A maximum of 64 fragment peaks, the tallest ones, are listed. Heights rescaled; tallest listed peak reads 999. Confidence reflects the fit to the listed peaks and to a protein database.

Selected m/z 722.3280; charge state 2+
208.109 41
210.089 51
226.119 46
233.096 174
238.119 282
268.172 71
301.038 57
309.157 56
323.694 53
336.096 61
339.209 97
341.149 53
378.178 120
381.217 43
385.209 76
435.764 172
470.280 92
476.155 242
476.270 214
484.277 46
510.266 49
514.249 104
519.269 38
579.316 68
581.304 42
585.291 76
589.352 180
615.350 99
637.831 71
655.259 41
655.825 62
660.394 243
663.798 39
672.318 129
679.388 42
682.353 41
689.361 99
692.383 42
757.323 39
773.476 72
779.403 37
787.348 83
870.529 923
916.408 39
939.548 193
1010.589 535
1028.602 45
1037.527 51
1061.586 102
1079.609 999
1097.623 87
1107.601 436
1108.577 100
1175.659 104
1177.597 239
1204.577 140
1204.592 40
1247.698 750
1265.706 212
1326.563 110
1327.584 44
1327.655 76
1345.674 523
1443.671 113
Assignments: {"268.172": "y2 +SR[Label:13C(6)]", "339.209": "y3 +A", "476.270": "y4 +H", "589.352": "y5 +L", "660.394": "y6 +A", "773.476": "y7 +L", "870.529": "y8 +P", "435.764": "y8²⁺", "1037.527": "y9 +S[Phospho]", "519.269": "y9²⁺", "1108.577": "y10 +A", "336.096": "b3 +APS[Phospho]", "939.548": "y9-H3PO4", "470.280": "y9-H3PO4²⁺", "510.266": "y9-H2O²⁺", "1010.589": "y10-H3PO4", "1177.597": "y11-H3PO4", "637.831": "y12-H3PO4²⁺", "238.119": "b3-H3PO4", "309.157": "b4-H3PO4", "476.155": "b5-H3PO4", "757.323": "b8-H3PO4"}
Candidate sequences:
#1 APS[Phospho]AS[Phospho]PLALHASR[Label:13C(6)], 99%
Elemental formula: C49[13C]6H94N18O23P2
Calculated monoisotopic mass: 1442.6416 Da
Error: -0.1 ppm
Matched intensity: 42%
Bond coverage: 9 of 12
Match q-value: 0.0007
Source protein: MICAL-like protein 1 (MICALL1, Q8N3F8)
Organism: Homo sapiens
Precursor neutral mass: 1442.641 Da

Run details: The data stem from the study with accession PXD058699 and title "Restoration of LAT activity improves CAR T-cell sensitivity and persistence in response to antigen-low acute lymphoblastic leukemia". The biological source of the sample is Homo sapiens. Proteins were subjected to digestion with trypsin. MS instrument: Q Exactive HF-X. Charge deconvolution was applied to those fragments whose charge was readable.